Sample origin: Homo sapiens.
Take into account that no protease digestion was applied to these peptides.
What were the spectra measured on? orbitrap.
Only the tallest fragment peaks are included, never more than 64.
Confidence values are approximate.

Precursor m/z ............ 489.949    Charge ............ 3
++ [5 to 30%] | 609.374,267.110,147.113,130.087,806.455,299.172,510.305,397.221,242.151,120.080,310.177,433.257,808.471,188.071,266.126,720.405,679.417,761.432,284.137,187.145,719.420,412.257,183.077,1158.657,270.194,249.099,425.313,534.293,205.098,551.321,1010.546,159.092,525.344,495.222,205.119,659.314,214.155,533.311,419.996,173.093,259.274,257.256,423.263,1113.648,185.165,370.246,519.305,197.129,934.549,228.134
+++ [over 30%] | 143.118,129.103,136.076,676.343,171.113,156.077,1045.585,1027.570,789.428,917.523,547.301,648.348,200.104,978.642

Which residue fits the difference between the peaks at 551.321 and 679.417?
A residue mass of 128.095, that of lysine (K), matches the observed gap of 128.096.

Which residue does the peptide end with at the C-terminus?
Lysine, symbol K.

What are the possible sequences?
1) RIYNELKQIYK (99%)

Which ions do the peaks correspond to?
129.103: y1-H2O
130.087: y1-NH3
136.076: immonium Y
147.113: y1
270.194: b2
310.177: y2
370.246: internal LKQ
423.263: y3
433.257: b3
519.305: a4
533.311: y4-H2O
534.293: y4-NH3
547.301: b4
551.321: y4
648.348: a5
659.314: b5-NH3
676.343: b5
679.417: y5
761.432: a6
789.428: b6
917.523: b7
1027.570: b8-H2O
1045.585: b8
1158.657: b9

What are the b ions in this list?
b2, b3, b4, b5, b6, b7, b8 and b9.

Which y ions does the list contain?
y1, y2, y3, y4 and y5.

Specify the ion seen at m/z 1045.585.
Assignment for m/z 1045.585: b8, i.e. the first 8 residues (RIYNELKQ), charge 1+.

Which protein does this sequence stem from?
LINE-1 retrotransposable element ORF2 protein (O00370), residues 1052 to 1062.